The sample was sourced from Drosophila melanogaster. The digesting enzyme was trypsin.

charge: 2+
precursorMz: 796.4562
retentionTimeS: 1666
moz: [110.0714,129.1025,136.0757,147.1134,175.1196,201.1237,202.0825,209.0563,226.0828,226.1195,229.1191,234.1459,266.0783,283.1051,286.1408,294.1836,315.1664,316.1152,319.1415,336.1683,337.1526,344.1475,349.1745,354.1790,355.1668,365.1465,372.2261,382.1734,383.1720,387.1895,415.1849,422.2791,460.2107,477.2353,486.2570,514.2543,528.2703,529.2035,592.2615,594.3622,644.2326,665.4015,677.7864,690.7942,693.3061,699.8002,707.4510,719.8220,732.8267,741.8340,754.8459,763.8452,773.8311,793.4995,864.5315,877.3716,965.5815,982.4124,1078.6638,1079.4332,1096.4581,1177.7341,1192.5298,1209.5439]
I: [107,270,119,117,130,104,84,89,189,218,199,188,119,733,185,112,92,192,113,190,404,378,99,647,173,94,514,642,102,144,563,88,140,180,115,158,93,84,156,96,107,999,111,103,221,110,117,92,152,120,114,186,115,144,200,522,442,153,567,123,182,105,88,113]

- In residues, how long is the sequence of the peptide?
  It contains 15 residues.

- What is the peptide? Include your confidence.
  VEDAVLTAKPPVPQK [99%]

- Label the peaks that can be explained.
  {"y6": 665.4015, "y10": 1078.6638, "b4": 415.1849, "y3": 372.2261, "y9": 965.5815, "b3": 344.1475, "y1-H2O": 129.1025, "y8": 864.5315, "b2": 229.1191, "internal-EDA": 316.1152, "internal-DAV": 286.1408, "b5": 514.2543, "y7": 793.4995, "a4": 387.1895, "y1": 147.1134, "a5": 486.2570, "internal-PPV": 294.1836, "y11": 1177.7341, "a2": 201.1237, "internal-KPPV": 422.2791}

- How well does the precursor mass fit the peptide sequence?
  Using the theoretical m/z of 796.4563, one obtains an error of -0.2 ppm.

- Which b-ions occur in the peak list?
  b2, b3, b4 and b5.

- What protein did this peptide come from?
  Anillin (scra, Q9V4P1), residues 307 to 321.

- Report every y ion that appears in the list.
  y1, y3, y6, y7, y8, y9, y10 and y11.